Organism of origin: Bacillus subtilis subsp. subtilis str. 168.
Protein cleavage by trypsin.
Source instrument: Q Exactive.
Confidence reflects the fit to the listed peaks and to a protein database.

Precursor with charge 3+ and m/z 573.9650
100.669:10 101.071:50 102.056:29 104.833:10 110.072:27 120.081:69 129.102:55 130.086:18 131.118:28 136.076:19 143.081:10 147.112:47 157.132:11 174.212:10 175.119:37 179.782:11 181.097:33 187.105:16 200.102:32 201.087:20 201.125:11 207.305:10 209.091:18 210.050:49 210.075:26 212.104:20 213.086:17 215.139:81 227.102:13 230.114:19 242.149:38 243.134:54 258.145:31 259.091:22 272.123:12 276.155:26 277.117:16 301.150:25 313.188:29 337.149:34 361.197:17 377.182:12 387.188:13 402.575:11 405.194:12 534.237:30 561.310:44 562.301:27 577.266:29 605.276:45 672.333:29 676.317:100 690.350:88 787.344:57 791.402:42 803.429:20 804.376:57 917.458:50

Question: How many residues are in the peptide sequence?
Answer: Length: 15 residues.

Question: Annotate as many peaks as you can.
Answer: y1 = 147.112, y2 = 276.155, y3 = 405.194, y4 = 534.237, y5 = 605.276, y6 = 676.317, y7 = 804.376, y8 = 917.458, b2 = 243.134, b6 = 690.350, b7 = 803.429, y1-H2O = 129.102, y1-NH3 = 130.086, y2-H2O = 258.145, y3-H2O = 387.188, y7-NH3 = 787.344, b6-H2O = 672.333, a2 = 215.139, int AA = 143.081, int QA = 200.102, int AE = 201.087, int TQ-H2O = 212.104, int TQ = 230.114, int LQ = 242.149, int EE = 259.091, int AAE = 272.123, int EF = 277.117, int TQA = 301.150, int QAI = 313.188, int FTQ = 377.182, Imm-Q = 101.071, Imm-E = 102.056, Imm-F = 120.081

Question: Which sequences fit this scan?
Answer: LEFTQAILQAAEEEK
Confidence: 0.99

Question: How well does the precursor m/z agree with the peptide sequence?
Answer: The error is +0.3 ppm relative to the theoretical m/z of 573.9648.

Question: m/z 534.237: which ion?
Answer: m/z 534.237 is due to y4, that is, the last 4 residues (EEEK), charge 1+.

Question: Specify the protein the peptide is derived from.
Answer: Probable fructose-bisphosphate aldolase (fbaA, P13243), residues 28 to 42.

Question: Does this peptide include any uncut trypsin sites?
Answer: The peptide contains none.